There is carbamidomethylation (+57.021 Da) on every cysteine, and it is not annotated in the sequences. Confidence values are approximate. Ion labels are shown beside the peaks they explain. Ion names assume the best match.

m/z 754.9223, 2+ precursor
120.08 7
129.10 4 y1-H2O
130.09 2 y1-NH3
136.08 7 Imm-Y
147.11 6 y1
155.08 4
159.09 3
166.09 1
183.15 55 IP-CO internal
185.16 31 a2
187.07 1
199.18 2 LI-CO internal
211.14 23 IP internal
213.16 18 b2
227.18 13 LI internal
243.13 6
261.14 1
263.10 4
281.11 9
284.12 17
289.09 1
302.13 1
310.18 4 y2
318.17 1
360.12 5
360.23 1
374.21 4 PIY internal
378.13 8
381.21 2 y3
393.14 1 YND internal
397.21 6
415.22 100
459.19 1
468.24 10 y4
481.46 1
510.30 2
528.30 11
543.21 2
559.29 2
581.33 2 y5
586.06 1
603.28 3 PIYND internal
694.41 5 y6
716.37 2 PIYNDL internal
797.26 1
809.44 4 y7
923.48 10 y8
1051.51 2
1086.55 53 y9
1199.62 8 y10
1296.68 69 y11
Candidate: VIPIYNDLISAYK
Match confidence: firm, 99%
Other contenders: n/a
PTMs: none
Calculated mass: 1507.8286 Da
Species: Nematostella vectensis
Measured neutral mass: 1507.830 Da
Residues the ladder does not order: V1-I2

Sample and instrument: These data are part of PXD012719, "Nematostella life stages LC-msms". Sample from Nematostella vectensis. The protein sample was treated with trypsin for digestion. Spectrometer: Q Exactive. Note that fragments of known charge are reported as if singly charged.